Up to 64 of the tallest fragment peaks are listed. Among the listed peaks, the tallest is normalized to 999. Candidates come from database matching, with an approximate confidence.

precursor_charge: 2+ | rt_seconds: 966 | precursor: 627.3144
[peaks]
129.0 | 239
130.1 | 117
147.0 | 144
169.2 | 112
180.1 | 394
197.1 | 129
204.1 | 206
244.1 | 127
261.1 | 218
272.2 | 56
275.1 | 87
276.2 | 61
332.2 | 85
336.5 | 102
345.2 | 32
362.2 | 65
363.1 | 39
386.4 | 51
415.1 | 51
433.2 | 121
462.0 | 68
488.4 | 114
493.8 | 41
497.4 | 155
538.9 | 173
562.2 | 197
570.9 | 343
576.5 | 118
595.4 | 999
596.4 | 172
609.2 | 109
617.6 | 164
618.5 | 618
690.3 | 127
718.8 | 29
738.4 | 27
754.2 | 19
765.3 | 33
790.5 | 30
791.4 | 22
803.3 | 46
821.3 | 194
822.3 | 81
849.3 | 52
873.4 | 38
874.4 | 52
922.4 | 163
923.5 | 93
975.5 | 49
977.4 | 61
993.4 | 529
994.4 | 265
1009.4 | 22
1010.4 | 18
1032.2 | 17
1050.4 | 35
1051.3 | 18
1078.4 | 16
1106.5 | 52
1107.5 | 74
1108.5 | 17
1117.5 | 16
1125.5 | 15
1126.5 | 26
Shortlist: {"LM(+15.99)ATMKEASAGK": "almost certain"}
Mods: oxidation on M2 | Elemental formula: C51H92N14O18S2 | Mass error: -1.0 ppm | Bonds covered: 9 of 11 | Measured neutral mass: 1252.614 Da
Fragment matches:
y1-H2O: 129.0
y1: 147.0
y2: 204.1
b2-NH3: 244.1
b2: 261.1
y3: 275.1
b3: 332.2
y4-NH3: 345.2
y4: 362.2
y5 or b4: 433.2
y10-H2O²⁺: 488.4
y10²⁺: 497.4
y6: 562.2
y11²⁺: 570.9
prec-H2O²⁺: 618.5
y7: 690.3
y8 or b7: 821.3
b8-H2O: 874.4
y9: 922.4
y9 M+1: 923.5
y10-H2O: 975.5
y10: 993.4
y10 M+1: 994.4
b10: 1050.4
b10 M+1: 1051.3
b11: 1107.5
b11 M+1: 1108.5

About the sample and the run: Protease: trypsin. These are HCD spectra acquired on Orbitrap Fusion. Fragments were measured at unit resolution, so match them within 0.5 m/z.